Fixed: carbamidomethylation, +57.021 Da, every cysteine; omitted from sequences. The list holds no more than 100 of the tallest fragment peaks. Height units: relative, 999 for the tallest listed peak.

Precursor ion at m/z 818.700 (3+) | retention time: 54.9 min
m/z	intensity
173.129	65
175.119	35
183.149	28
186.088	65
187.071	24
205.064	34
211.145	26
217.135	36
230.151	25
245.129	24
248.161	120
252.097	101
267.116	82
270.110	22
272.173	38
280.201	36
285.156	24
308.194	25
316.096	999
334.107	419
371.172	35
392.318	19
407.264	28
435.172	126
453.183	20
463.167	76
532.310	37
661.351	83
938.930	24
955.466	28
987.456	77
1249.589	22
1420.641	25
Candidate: EGM[Oxidation]FPPIVM[Oxidation]DEERDDEGNITK (90%)
Modified residues: oxidation on M3 and oxidation on M9
Chemical formula: C102H160N26O40S2
Explained intensity: 76%
Order not shown by the fragments: E1-G2, P6-D15, G17-I19, T20-K21
Marked peaks:
mz,ion
248.161,y2
532.310,y5
661.351,y6
938.930,y16^2
987.456,y17^2
187.071,b2
334.107,b3
230.151,y2-H2O
955.466,y17-CH4SO^2
270.110,b3-CH4SO
316.096,b3-H2O
463.167,b4-H2O
183.149,internal PI-CO
205.064,internal GM[Oxidation]
211.145,internal PI
217.135,internal FP-CO
245.129,internal FP
285.156,internal GNI
308.194,internal PPI
407.264,internal PPIV

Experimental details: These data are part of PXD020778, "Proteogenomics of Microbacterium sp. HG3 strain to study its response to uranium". The biological material was derived from Microbacterium sp. The sample: strain: HG3. Proteolysis was carried out with trypsin. Recorded on Q Exactive HF.